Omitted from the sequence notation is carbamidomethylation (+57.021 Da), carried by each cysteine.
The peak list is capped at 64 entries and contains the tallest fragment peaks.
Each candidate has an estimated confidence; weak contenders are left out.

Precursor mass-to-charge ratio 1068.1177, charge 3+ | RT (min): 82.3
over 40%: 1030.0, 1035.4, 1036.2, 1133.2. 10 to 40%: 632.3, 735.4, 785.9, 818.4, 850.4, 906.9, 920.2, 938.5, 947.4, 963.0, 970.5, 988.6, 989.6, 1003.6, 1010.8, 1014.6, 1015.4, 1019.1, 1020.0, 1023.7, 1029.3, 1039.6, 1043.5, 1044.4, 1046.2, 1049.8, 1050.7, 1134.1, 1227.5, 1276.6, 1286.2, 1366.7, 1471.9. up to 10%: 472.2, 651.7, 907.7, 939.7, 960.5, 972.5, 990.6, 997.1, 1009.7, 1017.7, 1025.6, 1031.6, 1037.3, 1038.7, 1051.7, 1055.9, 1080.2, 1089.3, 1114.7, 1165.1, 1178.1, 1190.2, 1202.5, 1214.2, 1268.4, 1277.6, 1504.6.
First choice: ISSESFSSLSSDYLETS(+79.97)PEEEGECPLSR (confidence 0.85) / ISSESFSSLSSDYLET(+79.97)SPEEEGECPLSR (confidence 0.05)
Mass error: +2.9 ppm
Bond coverage: 13 of 27
Protein: Guanylate cyclase soluble subunit alpha-2 (Gucy1a2, F8VQK3)
Organism: Mus musculus
Precursor neutral mass: 3201.331 Da
Residues whose order the peaks leave open: I1-F6, S7-L9, S17-E20, G22-E23, P25-R28
Matched peaks for the leading candidate: 1035.4 is precursor-H3PO4^3+, 1133.2 is y19^2+, 818.4 is y7, 632.3 is y5, 1286.2 is b23^2+, 850.4 is y14^2+, 906.9 is y15^2+, 735.4 is y12^2+, 947.4 is y8, 988.6 is y16^2+, 1227.5 is b12, 1276.6 is y22^2+, 785.9 is y13^2+, 938.5 is b9, 1046.2 is y17^2+, 997.1 is y17-H3PO4^2+, 1089.3 is y18^2+, 472.2 is y4, 1025.6 is b10

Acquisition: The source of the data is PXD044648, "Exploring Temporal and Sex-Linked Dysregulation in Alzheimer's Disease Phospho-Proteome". The sample comes from Mus musculus. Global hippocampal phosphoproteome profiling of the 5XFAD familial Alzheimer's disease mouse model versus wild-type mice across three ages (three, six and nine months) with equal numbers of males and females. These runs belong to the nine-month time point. Experimental condition: material: hippocampus; time: 9 months of age; extract: TiO2-enriched phosphopeptides. Protease used: trypsin. Fragmentation: CID; instrument: LTQ Orbitrap Elite. Fragment tolerance: 0.5 m/z.